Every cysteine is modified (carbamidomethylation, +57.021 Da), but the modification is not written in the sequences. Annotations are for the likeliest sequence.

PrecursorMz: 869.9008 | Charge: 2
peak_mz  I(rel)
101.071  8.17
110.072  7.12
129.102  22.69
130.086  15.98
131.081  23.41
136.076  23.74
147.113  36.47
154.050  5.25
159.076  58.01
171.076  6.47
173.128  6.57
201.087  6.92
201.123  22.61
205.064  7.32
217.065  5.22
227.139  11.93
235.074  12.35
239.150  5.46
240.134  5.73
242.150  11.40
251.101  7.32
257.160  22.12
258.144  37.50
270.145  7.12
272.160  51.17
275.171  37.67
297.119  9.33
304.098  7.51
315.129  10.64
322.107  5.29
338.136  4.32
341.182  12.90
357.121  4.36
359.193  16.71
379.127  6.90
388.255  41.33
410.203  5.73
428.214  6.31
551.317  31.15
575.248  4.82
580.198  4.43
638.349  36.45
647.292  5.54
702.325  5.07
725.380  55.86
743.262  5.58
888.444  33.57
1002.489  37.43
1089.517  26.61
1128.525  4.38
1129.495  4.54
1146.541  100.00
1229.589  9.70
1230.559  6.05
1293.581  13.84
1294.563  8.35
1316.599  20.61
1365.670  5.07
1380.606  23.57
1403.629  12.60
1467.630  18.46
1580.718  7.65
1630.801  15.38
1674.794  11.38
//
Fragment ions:
147.113  y1
275.171  y2
388.255  y3
551.317  y4
638.349  y5
725.380  y6
888.444  y7
1002.489  y8
1089.517  y9
1146.541  y10
1293.581  y11
647.292  y11^2
1380.606  y12
1467.630  y13
1580.718  y14
159.076  b2
272.160  b3
359.193  b4
129.102  y1-H2O
130.086  y1-NH3
257.160  y2-H2O
258.144  y2-NH3
1128.525  y10-H2O
341.182  b4-H2O
428.214  b5-H2O
575.248  b6-H2O
131.081  a2
173.128  LS-CO internal
201.123  LS internal
205.064  M[Oxidation]G internal
217.065  SM[Oxidation]-H2O internal
235.074  SM[Oxidation] internal
242.150  LQ internal
251.101  YS internal
304.098  SSM[Oxidation]-H2O internal
322.107  SSM[Oxidation] internal
338.136  YSS internal
379.127  SSM[Oxidation]G internal
101.071  Q immonium
136.076  Y immonium
Top candidate: SALSSM[Oxidation]GSNYSSYLQK
Estimated confidence: high
Not ruled out: -
PTMs: oxidation on M6; Calculated monoisotopic mass: 1737.7880 Da; Intensity explained: 82%; Bonds covered: 14 of 15; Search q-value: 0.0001; Protein match: Troponin T type 3a (Skeletal, fast) isoform X1 (tnnt3a, A0AC58IVY9); Protein's organism: Danio rerio; Measured neutral mass: 1737.787 Da

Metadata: The sample is from Danio rerio. Recorded for this sample: material: larval heads. The protease used was trypsin. For these measurements the instrument was Q Exactive. These are deconvoluted peaks, so an ion of higher charge, the precursor included, can appear at its 1+ m/z.